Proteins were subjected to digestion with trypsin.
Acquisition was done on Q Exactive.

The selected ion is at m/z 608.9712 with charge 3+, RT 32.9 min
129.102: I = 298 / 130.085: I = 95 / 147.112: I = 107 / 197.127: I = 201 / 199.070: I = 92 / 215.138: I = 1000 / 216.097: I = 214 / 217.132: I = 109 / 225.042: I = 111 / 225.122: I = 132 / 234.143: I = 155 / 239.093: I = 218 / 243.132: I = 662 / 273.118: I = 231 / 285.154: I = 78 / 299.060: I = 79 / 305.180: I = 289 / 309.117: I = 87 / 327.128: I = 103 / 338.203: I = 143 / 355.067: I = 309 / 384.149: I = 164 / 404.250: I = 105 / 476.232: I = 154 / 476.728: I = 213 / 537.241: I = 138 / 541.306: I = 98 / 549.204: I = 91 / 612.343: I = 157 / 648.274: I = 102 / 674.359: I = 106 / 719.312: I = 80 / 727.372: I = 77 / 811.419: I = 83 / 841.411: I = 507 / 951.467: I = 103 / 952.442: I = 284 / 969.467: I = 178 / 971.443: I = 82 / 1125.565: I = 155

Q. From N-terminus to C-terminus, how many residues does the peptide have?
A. Number of residues: 18.

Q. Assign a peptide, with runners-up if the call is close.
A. ELLESQGVQGGDAHVASK
Confidence: 99%

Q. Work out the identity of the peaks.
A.
y1-18 129.10
y1-17 130.09
y1 147.11
a2 215.14
internal SQ 216.10
b2-18 225.12
y2 234.14
b2 243.13
internal SQG 273.12
internal QGV 285.15
y3 305.18
b3-18 338.20
y4 404.25
y10-18^2+ 476.23
y10-17^2+ 476.73
y5 541.31
y6 612.34
y7 727.37
y9 841.41
y10-18 951.47
y10-17 952.44
y10 969.47
y12 1125.57

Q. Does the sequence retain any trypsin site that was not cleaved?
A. Zero missed sites.

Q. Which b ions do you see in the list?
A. b2.